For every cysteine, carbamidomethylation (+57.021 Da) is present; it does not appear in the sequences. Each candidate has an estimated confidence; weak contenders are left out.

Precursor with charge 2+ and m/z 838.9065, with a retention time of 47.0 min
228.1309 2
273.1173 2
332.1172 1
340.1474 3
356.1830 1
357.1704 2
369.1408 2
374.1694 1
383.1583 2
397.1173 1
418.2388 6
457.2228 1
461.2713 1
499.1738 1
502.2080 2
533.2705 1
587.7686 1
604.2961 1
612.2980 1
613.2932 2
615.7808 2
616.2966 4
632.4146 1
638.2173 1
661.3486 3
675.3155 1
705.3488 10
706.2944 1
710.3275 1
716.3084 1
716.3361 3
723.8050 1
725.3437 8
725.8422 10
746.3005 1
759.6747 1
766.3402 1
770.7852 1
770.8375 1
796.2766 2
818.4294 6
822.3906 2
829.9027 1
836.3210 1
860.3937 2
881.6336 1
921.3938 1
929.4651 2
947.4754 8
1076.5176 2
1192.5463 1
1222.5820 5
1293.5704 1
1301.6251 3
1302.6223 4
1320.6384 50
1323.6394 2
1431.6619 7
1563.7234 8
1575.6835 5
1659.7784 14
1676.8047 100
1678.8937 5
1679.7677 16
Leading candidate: LNEPFEEITADDRK (firm, 99%)
Modifications: none; Chemical formula: C72H113N19O27; Calculated mass: 1675.8053 Da; Precursor error: -4.1 ppm; Intensity explained: 70%; Bond coverage: 11 of 13; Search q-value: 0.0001; Protein: Cellular retinoic acid-binding protein 1 (fabp4a, A0A8C9X1J0); Residues whose order the peaks leave open: D12-K14
What each peak is: b2 (228.13), b3-NH3 (340.15), EPF internal (374.17), y3 (418.24), y4 (533.27), y5 (604.30), y10^2 (612.30), PFEEI internal (616.30), y6 (705.35), y12-H2O^2 (716.34), y12^2 (725.34), y12^2 iso1 (725.84), y7 (818.43), prec-H2O^2 (829.90), y8-H2O (929.47), y8 (947.48), y9 (1076.52), y11-H2O (1302.62), y11 (1320.64), y12-H2O (1431.66), y13 (1563.72), prec (1676.80)

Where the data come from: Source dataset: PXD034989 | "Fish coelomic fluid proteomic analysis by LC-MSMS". Proteins were subjected to digestion with trypsin. Run on timsTOF Pro.